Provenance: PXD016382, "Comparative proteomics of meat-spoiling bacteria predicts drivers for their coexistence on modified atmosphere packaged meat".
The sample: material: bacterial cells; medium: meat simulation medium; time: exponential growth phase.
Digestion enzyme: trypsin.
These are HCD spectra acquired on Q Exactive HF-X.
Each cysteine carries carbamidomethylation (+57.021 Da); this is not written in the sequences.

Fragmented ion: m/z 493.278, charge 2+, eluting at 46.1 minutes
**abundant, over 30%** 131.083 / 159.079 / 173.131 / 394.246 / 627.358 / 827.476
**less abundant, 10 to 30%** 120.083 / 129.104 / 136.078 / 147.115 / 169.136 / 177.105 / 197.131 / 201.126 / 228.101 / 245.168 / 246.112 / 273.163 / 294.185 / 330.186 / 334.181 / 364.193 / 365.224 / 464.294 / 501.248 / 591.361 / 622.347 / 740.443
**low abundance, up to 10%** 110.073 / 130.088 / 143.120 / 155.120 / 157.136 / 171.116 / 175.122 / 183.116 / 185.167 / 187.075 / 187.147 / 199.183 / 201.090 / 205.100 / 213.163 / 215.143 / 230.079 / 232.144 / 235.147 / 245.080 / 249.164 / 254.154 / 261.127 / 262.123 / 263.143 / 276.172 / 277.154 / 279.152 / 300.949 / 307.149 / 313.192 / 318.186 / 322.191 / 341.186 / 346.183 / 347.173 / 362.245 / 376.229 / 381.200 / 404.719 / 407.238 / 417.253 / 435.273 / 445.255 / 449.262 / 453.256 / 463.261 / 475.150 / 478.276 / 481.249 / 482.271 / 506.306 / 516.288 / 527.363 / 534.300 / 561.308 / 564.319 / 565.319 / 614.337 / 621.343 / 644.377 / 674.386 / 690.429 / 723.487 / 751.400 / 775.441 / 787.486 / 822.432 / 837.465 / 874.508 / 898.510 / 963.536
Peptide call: SASIYVAFK, secure, 99%
Matched intensity: 60% | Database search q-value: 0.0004 | Observed mass: 984.541 Da | Order not shown by the fragments: none
Annotated peaks: 147.12: y1; 294.19: y2; 365.22: y3; 464.29: y4; 627.36: y5; 740.44: y6; 827.48: y7; 898.51: y8; 159.08: b2; 246.11: b3; 129.10: y1-18; 130.09: y1-17; 276.17: y2-18; 277.15: y2-17; 228.10: b3-18; 341.19: b4-18; 131.08: a2; 143.12: internal VA-28; 171.12: internal VA; 173.13: internal SI-28; 183.12: internal SI-18; 201.13: internal SI; 235.15: internal YV-28; 263.14: internal YV; 318.19: internal VAF; 334.18: internal YVA; 346.18: internal SIY-18; 364.19: internal SIY; 376.23: internal IYV; 463.26: internal SIYV; 481.25: internal YVAF; 120.08: immonium F; 136.08: immonium Y